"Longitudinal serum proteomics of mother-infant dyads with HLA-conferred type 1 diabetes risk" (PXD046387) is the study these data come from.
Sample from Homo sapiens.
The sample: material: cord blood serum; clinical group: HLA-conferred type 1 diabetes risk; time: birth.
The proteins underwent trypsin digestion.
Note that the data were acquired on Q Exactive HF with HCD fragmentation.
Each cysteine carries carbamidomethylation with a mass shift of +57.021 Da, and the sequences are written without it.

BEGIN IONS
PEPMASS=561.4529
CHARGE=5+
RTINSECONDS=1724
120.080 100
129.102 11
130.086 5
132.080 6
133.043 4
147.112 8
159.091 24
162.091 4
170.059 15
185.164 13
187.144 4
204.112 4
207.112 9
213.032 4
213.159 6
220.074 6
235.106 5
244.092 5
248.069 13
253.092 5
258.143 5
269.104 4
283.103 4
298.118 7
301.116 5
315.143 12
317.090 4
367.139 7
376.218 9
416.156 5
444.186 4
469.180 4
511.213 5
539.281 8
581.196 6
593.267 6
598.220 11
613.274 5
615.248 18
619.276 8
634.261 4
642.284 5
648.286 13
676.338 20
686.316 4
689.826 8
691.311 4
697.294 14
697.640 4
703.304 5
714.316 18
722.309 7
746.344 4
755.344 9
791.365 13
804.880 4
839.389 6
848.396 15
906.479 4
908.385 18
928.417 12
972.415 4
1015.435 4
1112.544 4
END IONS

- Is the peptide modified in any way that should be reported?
  Yes: deamidation on N18.

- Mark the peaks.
  147.11 -> y1 +K; 376.22 -> y3 +TQ; 539.28 -> y4 +Y; 676.34 -> y5 +H; 791.37 -> y6 +N[Deamidated]; 928.42 -> y7 +H; 1112.54 -> y9 +AL; 689.83 -> y11^2 +HE; 755.34 -> y12^2 +M; 804.88 -> y13^2 +V; 848.40 -> y14^2 +S; 619.28 -> y15^3 +C; 648.29 -> y16^3 +S; 315.14 -> b2 +WQ; 444.19 -> b3 +E; 615.25 -> b5 +GN; 714.32 -> b6 +V; 129.10 -> y1-18; 130.09 -> y1-17; 258.14 -> y2-17; 746.34 -> y12-18^2; 839.39 -> y14-18^2; 298.12 -> b2-17; 598.22 -> b5-17; 697.29 -> b6-17; 207.11 -> int. FS-28; 220.07 -> int. SC-28; 235.11 -> int. FS; 248.07 -> int. SC; 253.09 -> int. HN[Deamidated]; 269.10 -> int. MH; 416.16 -> int. N[Deamidated]HY; 120.08 -> imm F; 133.04 -> imm C(cam); 159.09 -> imm W

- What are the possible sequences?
  WQEGNVFSCSVMHEALHN[Deamidated]HYTQK
Probability correct: 99%

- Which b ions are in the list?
  b2, b3, b5 and b6.